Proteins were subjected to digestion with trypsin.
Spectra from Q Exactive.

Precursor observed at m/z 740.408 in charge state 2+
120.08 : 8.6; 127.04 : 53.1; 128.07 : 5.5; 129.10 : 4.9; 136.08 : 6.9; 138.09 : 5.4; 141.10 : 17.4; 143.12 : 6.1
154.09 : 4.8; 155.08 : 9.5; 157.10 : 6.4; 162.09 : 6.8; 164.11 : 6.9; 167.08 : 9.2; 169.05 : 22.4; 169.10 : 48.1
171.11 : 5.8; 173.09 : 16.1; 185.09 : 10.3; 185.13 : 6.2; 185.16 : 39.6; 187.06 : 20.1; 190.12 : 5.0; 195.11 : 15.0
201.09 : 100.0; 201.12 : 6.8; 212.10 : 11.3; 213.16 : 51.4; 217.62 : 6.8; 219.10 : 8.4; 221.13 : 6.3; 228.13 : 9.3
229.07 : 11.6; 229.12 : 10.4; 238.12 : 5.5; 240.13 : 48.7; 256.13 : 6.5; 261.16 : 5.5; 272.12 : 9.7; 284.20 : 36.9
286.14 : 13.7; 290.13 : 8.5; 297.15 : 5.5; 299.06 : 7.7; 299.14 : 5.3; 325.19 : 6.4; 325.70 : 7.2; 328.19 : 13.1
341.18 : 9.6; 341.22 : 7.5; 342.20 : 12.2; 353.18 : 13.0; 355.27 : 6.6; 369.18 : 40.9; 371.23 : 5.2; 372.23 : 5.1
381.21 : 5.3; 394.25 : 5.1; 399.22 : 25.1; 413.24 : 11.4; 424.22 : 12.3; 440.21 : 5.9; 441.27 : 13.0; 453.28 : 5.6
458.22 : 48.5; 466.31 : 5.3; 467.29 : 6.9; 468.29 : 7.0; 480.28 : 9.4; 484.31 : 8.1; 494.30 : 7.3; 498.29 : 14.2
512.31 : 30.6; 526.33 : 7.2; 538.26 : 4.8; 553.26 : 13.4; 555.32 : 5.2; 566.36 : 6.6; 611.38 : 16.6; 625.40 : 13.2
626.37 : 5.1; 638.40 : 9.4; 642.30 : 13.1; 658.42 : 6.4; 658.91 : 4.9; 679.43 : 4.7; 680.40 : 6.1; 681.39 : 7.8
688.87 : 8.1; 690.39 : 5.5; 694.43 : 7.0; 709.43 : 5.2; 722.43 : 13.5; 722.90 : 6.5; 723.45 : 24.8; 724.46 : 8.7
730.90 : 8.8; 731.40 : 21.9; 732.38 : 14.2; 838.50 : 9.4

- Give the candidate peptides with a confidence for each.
    VLAVDLLNPSPAAEA	99%

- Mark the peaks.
  y2 219.10; y3 290.13; y5 458.22; y7 642.30; b2 213.16; b3 284.20; b5 498.29; b6 611.38; b7 724.46; b8 838.50; y2-H2O 201.09; y3-H2O 272.12; y5-H2O 440.21; b5-H2O 480.28; a2 185.16; prec-H2O++ 731.40; internal-SPA-H2O 238.12; internal-PAA 240.13; internal-SPA 256.13; internal-AVD 286.14; internal-NPS 299.14; internal-LNP 325.19; internal-VDL 328.19; internal-LLN 341.22; internal-DLL 342.20; internal-PSPA 353.18; internal-PAAE 369.18; internal-LAVD 399.22; internal-PSPAA 424.22; internal-VDLL 441.27

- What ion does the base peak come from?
  Identity of m/z 201.09: y2-H2O - the last 2 residues (EA), charge 1+ after loss of water.

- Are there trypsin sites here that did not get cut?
  No site was missed.

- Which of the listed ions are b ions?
  b2, b3, b5, b6, b7 and b8.

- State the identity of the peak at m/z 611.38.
  m/z 611.38 corresponds to b6, i.e. the first 6 residues (VLAVDL), charge 1+.